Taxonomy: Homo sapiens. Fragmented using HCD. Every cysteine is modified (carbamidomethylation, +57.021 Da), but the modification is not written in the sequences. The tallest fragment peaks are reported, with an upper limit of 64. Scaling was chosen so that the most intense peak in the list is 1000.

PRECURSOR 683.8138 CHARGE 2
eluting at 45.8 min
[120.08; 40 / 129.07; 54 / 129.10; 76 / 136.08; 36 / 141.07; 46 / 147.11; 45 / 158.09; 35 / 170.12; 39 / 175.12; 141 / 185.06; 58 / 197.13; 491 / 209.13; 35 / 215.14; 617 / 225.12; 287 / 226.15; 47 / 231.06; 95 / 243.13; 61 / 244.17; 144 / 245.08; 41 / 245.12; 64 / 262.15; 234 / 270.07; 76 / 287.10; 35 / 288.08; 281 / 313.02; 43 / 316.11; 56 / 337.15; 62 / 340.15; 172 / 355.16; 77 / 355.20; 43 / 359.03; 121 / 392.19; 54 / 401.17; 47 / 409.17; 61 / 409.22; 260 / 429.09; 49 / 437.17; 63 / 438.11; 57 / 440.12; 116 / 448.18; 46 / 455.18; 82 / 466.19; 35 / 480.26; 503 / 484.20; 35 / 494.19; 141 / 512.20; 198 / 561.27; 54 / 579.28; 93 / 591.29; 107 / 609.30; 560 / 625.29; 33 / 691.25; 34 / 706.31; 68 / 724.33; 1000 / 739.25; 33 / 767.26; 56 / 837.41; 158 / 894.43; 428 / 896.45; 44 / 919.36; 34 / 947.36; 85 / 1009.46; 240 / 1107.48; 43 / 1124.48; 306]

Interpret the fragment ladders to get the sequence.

From precursor m/z 683.8138 and charge 2+, the neutral mass comes to 1365.613 Da.

Reading the y ions from the C-terminus, with water plus a proton (19.018) as the start:
y1 175.12: +156.10 = R
y2 262.15: +87.03 = S
y3 409.22: +147.07 = F
y4 480.26: +71.04 = A
y5 609.30: +129.04 = E
y6 724.33: +115.03 = D
y7 837.41: +113.08 = L/I
y8 894.43: +57.02 = G
y9 1009.46: +115.03 = D
y10 1124.48: +115.02 = D
Step from the final y ion to the whole peptide (MH+): 242.14 = a gap that fits E + L/I, or K + N (order open)

Partial sequence: {242.14}DDGLDEAFSR. I and L are not distinguished.

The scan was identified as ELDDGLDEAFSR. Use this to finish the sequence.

242.14 Da is EL, whose residues add up to 242.127.
Total: 1365.605 Da calculated, 1365.613 Da from the precursor.

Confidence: very likely, 90%
Peak assignments:
120.08: immonium F
158.09: y1-NH3
175.12: y1
215.14: a2
225.12: b2-H2O
231.06: int DD
243.13: b2
245.08: int DE
245.12: y2-NH3
262.15: y2
288.08: int DDG
316.11: int DEA
340.15: b3-H2O
392.19: y3-NH3
401.17: int LDDG
409.22: y3
455.18: b4-H2O
480.26: y4
512.20: b5-H2O
591.29: y5-H2O
609.30: y5
625.29: b6-H2O
706.31: y6-H2O
724.33: y6
837.41: y7
894.43: y8
1009.46: y9
1124.48: y10